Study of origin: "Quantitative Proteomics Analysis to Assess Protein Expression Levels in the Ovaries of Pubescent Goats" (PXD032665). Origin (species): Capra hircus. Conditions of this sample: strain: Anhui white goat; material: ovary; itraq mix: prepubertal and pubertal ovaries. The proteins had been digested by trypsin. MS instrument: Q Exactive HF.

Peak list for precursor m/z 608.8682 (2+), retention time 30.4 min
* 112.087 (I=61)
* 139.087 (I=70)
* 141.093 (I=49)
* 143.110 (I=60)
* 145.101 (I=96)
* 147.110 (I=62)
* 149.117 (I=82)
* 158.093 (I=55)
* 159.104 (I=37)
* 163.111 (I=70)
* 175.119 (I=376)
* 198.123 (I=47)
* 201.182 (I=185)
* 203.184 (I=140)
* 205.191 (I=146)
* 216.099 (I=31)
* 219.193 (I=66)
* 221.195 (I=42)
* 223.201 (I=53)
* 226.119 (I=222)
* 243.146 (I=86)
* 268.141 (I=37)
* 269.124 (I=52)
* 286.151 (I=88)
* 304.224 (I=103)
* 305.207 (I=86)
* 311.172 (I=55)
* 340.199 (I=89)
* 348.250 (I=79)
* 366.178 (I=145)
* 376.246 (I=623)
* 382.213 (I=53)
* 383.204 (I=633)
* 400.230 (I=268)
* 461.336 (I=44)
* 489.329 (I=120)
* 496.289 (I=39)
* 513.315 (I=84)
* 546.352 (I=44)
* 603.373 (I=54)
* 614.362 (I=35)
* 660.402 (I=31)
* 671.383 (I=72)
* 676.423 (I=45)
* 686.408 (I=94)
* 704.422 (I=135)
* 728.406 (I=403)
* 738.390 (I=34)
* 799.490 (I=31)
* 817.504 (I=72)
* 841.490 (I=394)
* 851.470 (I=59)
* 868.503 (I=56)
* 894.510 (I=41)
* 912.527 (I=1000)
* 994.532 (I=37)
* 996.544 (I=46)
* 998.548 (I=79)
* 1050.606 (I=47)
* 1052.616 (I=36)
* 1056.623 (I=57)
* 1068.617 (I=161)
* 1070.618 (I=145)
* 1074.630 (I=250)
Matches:
- (+304.21)-AIGGTLPQR 99%
Mods: an iTRAQ 8-plex tag on the N-terminus
Precursor mass error: -2.0 ppm
Cleavages seen: 7 of 8
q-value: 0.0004
Organism: Capra hircus
Fragment annotation:
112.087 imm R-NH3
158.093 y1-NH3
175.119 y1
198.123 int PQ-CO
216.099 int GGT
226.119 int PQ
286.151 y2-NH3
348.250 a1
376.246 b1
383.204 y3-NH3
400.230 y3
461.336 a2
489.329 b2
496.289 y4-NH3
513.315 y4
546.352 b3
603.373 b4
614.362 y5
671.383 y6
686.408 b5-H2O
704.422 b5
728.406 y7
799.490 b6-H2O
817.504 b6
841.490 y8